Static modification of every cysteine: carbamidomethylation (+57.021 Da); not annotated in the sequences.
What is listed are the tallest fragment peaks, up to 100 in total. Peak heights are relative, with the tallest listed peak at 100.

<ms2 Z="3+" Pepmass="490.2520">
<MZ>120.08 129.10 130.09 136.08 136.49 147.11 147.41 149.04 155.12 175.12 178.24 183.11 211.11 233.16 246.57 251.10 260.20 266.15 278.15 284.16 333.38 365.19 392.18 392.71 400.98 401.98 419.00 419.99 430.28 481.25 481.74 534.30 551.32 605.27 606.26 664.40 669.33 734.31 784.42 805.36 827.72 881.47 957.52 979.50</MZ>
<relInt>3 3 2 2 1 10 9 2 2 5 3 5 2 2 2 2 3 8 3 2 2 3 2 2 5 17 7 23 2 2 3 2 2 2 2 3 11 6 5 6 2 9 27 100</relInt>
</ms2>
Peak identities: 147.11 = y1+, 260.20 = y2+, 551.32 = y4+, 664.40 = y5+, 979.50 = y8+, 605.27 = b5+, 734.31 = b6+, 805.36 = b7+, 129.10 = y1-H2O+, 130.09 = y1-NH3+, 534.30 = y4-NH3+, 481.25 = y8-H2O++, 481.74 = y8-NH3++, 120.08 = immonium F, 136.08 = immonium Y
What it could be:
  AN[Deamidated]RFDEAIQYLK	0.90
Matched intensity: 47% | Organism: Trichoplusia ni | Observed mass: 1467.734 Da | Residues the ladder does not order: A1-F4, Q9-Y10

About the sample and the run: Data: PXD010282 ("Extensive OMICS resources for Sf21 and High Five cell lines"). Species in the dataset: Spodoptera frugiperda and Trichoplusia ni. Sample details: strain: High Five; material: cells; extract: tryptic peptides, high pH reversed-phase prefractionated; method: MaxQuant Andromeda peak list, HCD FTMS. Digestion: trypsin. Peaks come from MaxQuant's processed lists, in which most multiply charged fragments are given as 1+.